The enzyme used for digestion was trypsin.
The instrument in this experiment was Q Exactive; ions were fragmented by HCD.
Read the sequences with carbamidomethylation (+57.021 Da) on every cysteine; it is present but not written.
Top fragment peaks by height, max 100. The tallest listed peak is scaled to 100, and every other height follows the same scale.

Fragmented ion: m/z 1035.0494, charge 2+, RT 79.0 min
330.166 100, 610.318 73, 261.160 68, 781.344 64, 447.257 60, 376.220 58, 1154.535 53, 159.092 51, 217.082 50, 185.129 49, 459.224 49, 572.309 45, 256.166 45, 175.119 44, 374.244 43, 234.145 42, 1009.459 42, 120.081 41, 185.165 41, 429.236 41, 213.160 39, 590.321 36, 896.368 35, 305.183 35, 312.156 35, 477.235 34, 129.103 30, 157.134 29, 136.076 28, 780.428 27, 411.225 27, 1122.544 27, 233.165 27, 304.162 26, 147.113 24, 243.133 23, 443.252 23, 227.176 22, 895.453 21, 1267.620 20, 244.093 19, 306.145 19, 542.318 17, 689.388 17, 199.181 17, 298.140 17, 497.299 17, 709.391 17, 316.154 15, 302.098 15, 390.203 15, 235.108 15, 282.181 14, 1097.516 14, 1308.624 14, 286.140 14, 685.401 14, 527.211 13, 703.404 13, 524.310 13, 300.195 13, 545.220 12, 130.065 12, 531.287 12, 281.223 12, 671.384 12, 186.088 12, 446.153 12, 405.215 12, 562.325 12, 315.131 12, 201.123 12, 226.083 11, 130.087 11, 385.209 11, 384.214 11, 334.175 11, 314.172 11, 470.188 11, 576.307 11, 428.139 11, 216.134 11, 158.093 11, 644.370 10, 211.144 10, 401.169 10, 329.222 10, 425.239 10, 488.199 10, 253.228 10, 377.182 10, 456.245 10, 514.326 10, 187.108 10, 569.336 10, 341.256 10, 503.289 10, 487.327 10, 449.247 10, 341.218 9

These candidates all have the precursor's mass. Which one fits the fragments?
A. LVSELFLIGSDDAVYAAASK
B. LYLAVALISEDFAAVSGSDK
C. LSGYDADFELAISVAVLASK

The peptide is LVSELFLIGSDDAVYAAASK (A). The b and y ions that match come to 17 for A, 1 for B and 4 for C.

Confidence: confident, 99%
Assignments:
330.166,int SEL
610.318,y6
447.257,y5
376.220,y4
1154.535,y12
374.244,int LFL
234.145,y2
120.081,F immonium
185.165,a2
429.236,b4
213.160,b2
305.183,y3
312.156,int SEL-H2O
477.235,int SELF
129.103,y1-H2O
136.076,Y immonium
780.428,y8
411.225,b4-H2O
147.113,y1
895.453,y9
1267.620,y13
306.145,int YAA
542.318,b5
689.388,b6
298.140,int VSE-H2O
709.391,y7
316.154,int VSE
302.098,int DDA
390.203,int ELF
282.181,b3-H2O
1097.516,y11
286.140,int DAV
524.310,b5-H2O
300.195,b3
671.384,b6-H2O
405.215,int AVYA
130.087,y1-NH3
334.175,int AVY
216.134,y2-H2O
401.169,int DDAV
377.182,int YAAA
514.326,a5
503.289,int ELFL
487.327,int LFLI